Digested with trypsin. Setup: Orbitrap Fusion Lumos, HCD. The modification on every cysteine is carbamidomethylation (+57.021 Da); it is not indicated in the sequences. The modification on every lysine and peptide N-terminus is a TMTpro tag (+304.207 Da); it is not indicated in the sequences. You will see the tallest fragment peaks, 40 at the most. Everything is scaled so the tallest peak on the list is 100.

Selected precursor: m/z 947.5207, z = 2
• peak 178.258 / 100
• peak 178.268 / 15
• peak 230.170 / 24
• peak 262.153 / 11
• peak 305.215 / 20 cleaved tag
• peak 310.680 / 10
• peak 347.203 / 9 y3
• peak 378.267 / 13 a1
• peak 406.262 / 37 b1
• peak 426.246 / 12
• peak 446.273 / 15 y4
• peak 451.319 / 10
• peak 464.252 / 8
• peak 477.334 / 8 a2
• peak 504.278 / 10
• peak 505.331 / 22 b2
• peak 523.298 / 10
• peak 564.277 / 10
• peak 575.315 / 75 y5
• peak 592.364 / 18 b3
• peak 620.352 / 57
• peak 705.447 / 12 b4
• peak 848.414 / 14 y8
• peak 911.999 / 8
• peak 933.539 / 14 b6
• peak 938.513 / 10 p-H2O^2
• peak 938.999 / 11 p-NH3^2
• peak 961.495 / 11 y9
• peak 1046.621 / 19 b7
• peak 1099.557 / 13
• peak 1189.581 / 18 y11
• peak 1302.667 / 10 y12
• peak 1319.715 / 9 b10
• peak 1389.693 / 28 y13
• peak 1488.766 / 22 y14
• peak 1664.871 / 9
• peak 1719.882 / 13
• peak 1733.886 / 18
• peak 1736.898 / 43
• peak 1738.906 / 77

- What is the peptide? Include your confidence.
  TVSLNNLSADEVTRA [90%]

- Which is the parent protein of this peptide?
  NADH dehydrogenase [ubiquinone] 1 alpha subcomplex subunit 2 (Ndufa2, Q9CQ75), residues 76 to 90.